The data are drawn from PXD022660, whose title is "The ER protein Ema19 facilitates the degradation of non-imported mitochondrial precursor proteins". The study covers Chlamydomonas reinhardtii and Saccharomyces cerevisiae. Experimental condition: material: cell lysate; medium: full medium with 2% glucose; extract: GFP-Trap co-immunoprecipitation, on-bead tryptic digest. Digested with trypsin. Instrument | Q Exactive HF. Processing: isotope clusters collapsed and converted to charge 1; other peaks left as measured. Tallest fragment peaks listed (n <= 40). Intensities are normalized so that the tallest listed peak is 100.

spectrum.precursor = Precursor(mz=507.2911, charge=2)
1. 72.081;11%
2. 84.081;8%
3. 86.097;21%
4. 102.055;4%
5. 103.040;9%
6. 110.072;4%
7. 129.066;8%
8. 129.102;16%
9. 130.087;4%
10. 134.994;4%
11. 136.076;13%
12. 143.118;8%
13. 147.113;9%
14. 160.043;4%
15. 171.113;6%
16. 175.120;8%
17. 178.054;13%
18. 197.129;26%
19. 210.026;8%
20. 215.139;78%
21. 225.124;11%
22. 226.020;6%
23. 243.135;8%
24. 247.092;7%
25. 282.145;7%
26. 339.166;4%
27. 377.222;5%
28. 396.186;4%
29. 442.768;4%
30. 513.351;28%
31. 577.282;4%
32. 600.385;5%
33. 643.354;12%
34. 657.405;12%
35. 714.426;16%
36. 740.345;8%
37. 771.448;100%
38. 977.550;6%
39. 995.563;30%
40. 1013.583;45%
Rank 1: EIGGGSPIRK
Reliability: 0.99
Theoretical neutral mass: 1012.5665 Da
Mass error: +1.1 ppm
Cleavages seen: 7 of 9
Source protein: Ferrochelatase, mitochondrial (HEM15, P16622)
Species: Saccharomyces cerevisiae
Order not shown by the fragments: P7-R9
Fragment assignments:
1. 72.081;11% [?]
2. 84.081;8% [immonium K-NH3]
3. 86.097;21% [immonium L/I]
4. 102.055;4% [a_1]
5. 103.040;9% [?]
6. 110.072;4% [?]
7. 129.066;8% [?]
8. 129.102;16% [y_1-H2O]
9. 130.087;4% [y_1-NH3]
10. 134.994;4% [?]
11. 136.076;13% [?]
12. 143.118;8% [internal IG-CO]
13. 147.113;9% [y_1]
14. 160.043;4% [?]
15. 171.113;6% [internal IG]
16. 175.120;8% [?]
17. 178.054;13% [?]
18. 197.129;26% [?]
19. 210.026;8% [?]
20. 215.139;78% [a_2]
21. 225.124;11% [b_2-H2O]
22. 226.020;6% [?]
23. 243.135;8% [b_2]
24. 247.092;7% [?]
25. 282.145;7% [b_3-H2O]
26. 339.166;4% [b_4-H2O]
27. 377.222;5% [y_8-H2O^2]
28. 396.186;4% [b_5-H2O]
29. 442.768;4% [y_9^2]
30. 513.351;28% [y_4]
31. 577.282;4% [?]
32. 600.385;5% [y_5]
33. 643.354;12% [?]
34. 657.405;12% [y_6]
35. 714.426;16% [y_7]
36. 740.345;8% [?]
37. 771.448;100% [y_8]
38. 977.550;6% [?]
39. 995.563;30% [?]
40. 1013.583;45% [?]